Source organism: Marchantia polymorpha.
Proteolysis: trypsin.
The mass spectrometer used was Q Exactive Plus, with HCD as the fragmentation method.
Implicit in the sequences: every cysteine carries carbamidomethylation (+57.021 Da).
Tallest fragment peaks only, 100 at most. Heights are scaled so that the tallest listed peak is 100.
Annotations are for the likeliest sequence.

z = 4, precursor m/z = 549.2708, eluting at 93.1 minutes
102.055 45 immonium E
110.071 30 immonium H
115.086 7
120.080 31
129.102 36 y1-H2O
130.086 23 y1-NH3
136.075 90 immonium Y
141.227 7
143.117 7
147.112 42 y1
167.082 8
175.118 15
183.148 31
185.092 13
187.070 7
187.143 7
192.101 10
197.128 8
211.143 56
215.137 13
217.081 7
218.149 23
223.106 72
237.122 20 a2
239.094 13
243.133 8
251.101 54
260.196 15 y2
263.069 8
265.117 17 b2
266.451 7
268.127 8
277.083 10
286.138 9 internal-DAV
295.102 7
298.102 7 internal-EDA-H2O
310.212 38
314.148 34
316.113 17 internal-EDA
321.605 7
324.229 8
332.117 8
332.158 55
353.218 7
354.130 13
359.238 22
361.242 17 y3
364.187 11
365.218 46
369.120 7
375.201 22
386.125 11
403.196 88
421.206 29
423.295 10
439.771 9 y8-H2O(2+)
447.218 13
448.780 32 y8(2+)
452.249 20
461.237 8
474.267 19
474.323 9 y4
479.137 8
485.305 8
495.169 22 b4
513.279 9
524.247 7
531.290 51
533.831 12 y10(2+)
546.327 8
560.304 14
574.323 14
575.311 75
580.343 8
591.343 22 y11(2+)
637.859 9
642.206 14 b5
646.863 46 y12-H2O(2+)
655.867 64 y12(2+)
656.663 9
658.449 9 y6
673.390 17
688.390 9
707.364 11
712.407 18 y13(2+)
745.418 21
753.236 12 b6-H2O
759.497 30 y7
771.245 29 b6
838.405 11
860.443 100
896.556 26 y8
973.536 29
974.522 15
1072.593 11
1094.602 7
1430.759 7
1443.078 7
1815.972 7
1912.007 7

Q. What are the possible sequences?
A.
1) YTDDM(+15.99)ELEDAVHTAILTLK - 0.99

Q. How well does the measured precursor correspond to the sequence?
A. The calculated m/z is 549.2701, so the error is +1.4 ppm.

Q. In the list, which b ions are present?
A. b2, b4, b5 and b6.